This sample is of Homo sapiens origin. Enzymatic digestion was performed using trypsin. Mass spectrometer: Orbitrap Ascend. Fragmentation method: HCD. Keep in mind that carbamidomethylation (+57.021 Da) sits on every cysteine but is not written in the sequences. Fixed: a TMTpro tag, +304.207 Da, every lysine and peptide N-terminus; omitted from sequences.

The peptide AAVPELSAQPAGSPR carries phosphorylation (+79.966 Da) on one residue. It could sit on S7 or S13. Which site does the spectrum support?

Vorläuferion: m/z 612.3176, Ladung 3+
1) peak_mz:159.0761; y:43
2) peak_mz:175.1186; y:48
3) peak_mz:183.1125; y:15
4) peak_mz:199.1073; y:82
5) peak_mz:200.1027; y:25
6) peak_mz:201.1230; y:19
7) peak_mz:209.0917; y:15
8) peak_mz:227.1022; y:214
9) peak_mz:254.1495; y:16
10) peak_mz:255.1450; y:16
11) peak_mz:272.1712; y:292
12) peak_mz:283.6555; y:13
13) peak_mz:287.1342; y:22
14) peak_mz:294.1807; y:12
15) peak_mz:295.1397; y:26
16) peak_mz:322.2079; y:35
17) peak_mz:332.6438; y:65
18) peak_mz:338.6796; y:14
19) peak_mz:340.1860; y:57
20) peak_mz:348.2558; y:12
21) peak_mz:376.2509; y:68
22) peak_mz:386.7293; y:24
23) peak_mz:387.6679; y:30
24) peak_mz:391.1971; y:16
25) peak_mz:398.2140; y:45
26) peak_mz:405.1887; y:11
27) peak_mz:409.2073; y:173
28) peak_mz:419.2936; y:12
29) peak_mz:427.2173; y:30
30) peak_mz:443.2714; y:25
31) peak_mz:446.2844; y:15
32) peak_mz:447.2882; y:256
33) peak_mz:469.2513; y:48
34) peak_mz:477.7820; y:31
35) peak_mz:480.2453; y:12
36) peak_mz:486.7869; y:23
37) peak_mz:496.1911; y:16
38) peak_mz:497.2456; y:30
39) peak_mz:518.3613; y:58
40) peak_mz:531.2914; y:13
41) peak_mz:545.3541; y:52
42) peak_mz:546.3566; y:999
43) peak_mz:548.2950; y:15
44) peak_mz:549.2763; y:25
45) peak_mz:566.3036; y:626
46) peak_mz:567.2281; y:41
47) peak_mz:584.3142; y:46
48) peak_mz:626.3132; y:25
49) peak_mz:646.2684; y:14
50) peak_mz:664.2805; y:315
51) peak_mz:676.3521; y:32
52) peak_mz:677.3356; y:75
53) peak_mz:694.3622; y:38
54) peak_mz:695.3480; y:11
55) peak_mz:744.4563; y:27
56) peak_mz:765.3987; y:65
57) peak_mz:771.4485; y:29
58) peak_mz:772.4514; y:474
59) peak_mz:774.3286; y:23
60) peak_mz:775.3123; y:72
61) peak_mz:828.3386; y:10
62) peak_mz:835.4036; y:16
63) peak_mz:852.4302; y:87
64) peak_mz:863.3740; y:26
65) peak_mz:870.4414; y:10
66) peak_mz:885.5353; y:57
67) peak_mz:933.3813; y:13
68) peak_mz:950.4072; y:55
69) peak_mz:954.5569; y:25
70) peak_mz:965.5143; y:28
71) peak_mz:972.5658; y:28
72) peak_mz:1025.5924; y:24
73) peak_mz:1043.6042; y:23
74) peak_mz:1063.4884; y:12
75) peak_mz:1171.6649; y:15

Agreement with y6^2 at 332.6438, y5 at 567.2281 and y6 at 664.2805 is found for S13 but not for S7. Site assignment: S13 (AAVPELSAQPAGS[Phospho]PR).

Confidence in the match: 99%
Marked peaks: y1 +R = 175.1186, y2 +P = 272.1712, y4 +GS[Phospho] = 496.1911, y5 +A = 567.2281, y6 +P = 664.2805, y6^2 = 332.6438, y8 +AQ = 863.3740, y9 +S = 950.4072, y10 +L = 1063.4884, b1 +A = 376.2509, b2 +A = 447.2882, b3 +V = 546.3566, b5 +PE = 772.4514, b6 +L = 885.5353, b7 +S = 972.5658, b8 +A = 1043.6042, b9 +Q = 1171.6649, y2-NH3 = 255.1450, y4-H3PO4 = 398.2140, y5-H3PO4 = 469.2513, y6-H3PO4 = 566.3036, y6-H2O = 646.2684, y6-H3PO4^2 = 283.6555, y7-H3PO4 = 694.3622, y7-H2O = 774.3286, y7-NH3 = 775.3123, y7-H2O^2 = 387.6679, y8-H3PO4 = 765.3987, y9-H3PO4 = 852.4302, y9-NH3 = 933.3813, y10-H3PO4 = 965.5143, b7-H2O = 954.5569, b8-H2O = 1025.5924, a1 = 348.2558, a2 = 419.2936, a3 = 518.3613, a5 = 744.4563, int. SA = 159.0761, int. LS-H2O = 183.1125, int. PE-CO = 199.1073, int. AQ = 200.1027, int. LS = 201.1230, int. PE-H2O = 209.0917, int. PE = 227.1022, int. SAQ = 287.1342, int. PEL = 340.1860, int. PELS = 427.2173, int. PELSAQ = 626.3132